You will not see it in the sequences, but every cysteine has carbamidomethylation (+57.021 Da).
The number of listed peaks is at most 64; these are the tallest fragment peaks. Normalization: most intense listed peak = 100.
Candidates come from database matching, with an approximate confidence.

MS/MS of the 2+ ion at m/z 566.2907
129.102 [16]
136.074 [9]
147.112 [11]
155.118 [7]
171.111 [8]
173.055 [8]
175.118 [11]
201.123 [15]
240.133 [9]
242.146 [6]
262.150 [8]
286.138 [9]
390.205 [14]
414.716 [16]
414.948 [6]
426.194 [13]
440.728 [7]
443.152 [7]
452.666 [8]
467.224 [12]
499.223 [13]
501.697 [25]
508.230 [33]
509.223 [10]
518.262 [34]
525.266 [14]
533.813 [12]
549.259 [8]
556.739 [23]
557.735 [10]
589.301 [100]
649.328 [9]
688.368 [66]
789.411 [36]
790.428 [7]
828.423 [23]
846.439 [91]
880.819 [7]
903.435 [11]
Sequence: GDLGTVAQQSR, probability 0.99
Molecular formula: C45H78N16O18 | Theoretical neutral mass: 1130.5680 Da | Mass error: -1.0 ppm | Bond coverage: 9 of 10 | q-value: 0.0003 | Residues whose order the peaks leave open: G1-D2
Fragment assignments: 171.111 [int. LG], 173.055 [b2], 175.118 [y1], 201.123 [int. TV], 262.150 [y2], 286.138 [b3], 390.205 [y3], 414.716 [y8-H2O^2+], 426.194 [b5-H2O], 518.262 [y4], 525.266 [b6-H2O], 589.301 [y5], 688.368 [y6], 789.411 [y7], 828.423 [y8-H2O], 846.439 [y8]

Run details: The specimen is from Caenorhabditis elegans. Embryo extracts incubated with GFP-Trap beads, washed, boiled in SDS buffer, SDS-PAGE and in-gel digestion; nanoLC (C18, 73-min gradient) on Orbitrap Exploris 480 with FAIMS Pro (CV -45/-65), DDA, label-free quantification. Recorded for this sample: material: embryos; treatment: heat stress (26 °C); extract: GFP-Trap immunoprecipitation. Digestion was done with trypsin. The spectra come from Orbitrap Exploris 480, and fragmentation was by HCD.